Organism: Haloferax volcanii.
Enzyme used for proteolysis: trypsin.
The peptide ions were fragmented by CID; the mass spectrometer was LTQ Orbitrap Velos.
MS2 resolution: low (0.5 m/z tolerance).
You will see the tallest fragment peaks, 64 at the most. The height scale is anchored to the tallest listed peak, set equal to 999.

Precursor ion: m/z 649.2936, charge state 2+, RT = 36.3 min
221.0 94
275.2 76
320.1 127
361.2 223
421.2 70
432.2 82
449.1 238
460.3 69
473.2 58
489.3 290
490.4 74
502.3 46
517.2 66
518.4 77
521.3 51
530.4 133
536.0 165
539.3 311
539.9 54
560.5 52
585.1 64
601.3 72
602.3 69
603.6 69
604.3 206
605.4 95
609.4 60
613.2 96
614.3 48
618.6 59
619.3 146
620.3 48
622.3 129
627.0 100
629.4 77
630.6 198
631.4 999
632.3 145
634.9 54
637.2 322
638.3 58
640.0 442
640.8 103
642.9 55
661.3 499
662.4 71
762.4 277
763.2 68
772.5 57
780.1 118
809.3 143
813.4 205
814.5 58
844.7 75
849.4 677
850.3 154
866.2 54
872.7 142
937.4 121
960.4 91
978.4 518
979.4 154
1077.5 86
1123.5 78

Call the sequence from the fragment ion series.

With a charge of 2+, the precursor at m/z 649.2936 amounts to 1296.573 Da as a neutral molecule.

Reading from the C-terminal end, the y series starts at water plus a proton (19.018):
y2 361.2: +342.2 = possibly R + W
y3 432.2: +71.0 = A
y4 489.3: +57.1 = G
y5 604.3: +115.0 = D
y6 661.3: +57.0 = G
y7 762.4: +101.1 = T
y8 849.4: +87.0 = S
y9 978.4: +129.0 = E
y10 1077.5: +99.1 = V
Intact peptide (MH+) less the final y ion: 220.1 = possibly G + Y

b series, read from the N-terminus, beginning at a proton (1.007):
b2 221.0: +220.0 = possibly G + Y
b3 320.1: +99.1 = V
b4 449.1: +129.0 = E
b6 637.2: +188.1 = possibly G + M, or S + T
b8 809.3: +172.1 = possibly A + T, or D + G
b9 866.2: +56.9 = G
b10 937.4: +71.2 = A
b11 1123.5: +186.1 = W
The gap from the last b ion to the whole peptide (MH+, less water) is 156.1, which corresponds to R

These singly charged ions give only part of the sequence: {220.0}VESTGDGAWR.

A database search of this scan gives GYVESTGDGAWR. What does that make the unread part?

GY weighs 220.085, for the gap of 220.0.
The peptide's calculated mass is 1296.573 Da.

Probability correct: 0.99
Identified fragments: y2 (361.2) | y3 (432.2) | y4 (489.3) | y5 (604.3) | y6 (661.3) | y7 (762.4) | y8 (849.4) | y9 (978.4) | y10 (1077.5) | y10++ (539.3) | b2 (221.0) | b3 (320.1) | b4 (449.1) | b6 (637.2) | b8 (809.3) | b9 (866.2) | b10 (937.4) | b11 (1123.5) | y9-H2O (960.4) | y10-H2O++ (530.4) | b6-H2O (619.3) | a4 (421.2) | a6 (609.4) | parent-H2O++ (640.0) | y4 13C (490.4) | y5 13C (605.4) | b6-H2O 13C (620.3) | b6 13C (638.3) | y6 13C (662.4) | y7 13C (763.2) | y8 13C (850.3) | y9 13C (979.4)